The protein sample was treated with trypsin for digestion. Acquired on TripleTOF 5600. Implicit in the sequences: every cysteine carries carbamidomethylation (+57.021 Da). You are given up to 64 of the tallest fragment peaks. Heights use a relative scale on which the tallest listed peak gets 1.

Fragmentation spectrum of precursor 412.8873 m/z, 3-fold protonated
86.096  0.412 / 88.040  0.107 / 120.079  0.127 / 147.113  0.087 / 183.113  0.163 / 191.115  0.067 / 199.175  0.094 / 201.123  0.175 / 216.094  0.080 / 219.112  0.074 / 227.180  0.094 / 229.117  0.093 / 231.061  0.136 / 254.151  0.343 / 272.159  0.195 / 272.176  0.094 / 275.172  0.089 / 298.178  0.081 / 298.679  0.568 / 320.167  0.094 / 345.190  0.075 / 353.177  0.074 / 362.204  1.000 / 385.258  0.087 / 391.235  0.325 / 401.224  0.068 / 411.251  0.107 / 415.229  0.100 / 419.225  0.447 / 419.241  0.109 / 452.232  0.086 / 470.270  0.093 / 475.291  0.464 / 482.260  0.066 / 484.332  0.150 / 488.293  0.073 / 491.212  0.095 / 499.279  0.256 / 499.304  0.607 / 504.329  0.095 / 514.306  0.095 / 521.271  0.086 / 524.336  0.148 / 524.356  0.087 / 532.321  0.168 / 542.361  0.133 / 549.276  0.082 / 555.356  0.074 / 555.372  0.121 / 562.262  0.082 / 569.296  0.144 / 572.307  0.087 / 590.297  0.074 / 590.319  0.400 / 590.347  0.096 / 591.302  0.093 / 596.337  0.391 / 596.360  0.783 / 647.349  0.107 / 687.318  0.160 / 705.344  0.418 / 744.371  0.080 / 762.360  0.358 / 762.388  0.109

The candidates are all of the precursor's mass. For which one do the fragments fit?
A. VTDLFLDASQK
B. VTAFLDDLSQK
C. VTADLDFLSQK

Answer: B

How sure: firm, 99%
Fragment matches: 147.113 is y1 | 275.172 is y2 | 362.204 is y3 | 475.291 is y4 | 590.319 is y5 | 705.344 is y6 | 353.177 is y6^2+ | 569.296 is y10^2+ | 201.123 is b2 | 272.159 is b3 | 419.225 is b4 | 532.321 is b5 | 647.349 is b6 | 762.360 is b7 | 572.307 is y5-H2O | 687.318 is y6-H2O | 183.113 is b2-H2O | 254.151 is b3-H2O | 401.224 is b4-H2O | 514.306 is b5-H2O | 391.235 is a4 | 219.112 is int(AF) | 229.117 is int(LD) | 231.061 is int(DD) | 491.212 is int(FLDD) | 86.096 is imm. L/I | 88.040 is imm. D | 120.079 is imm. F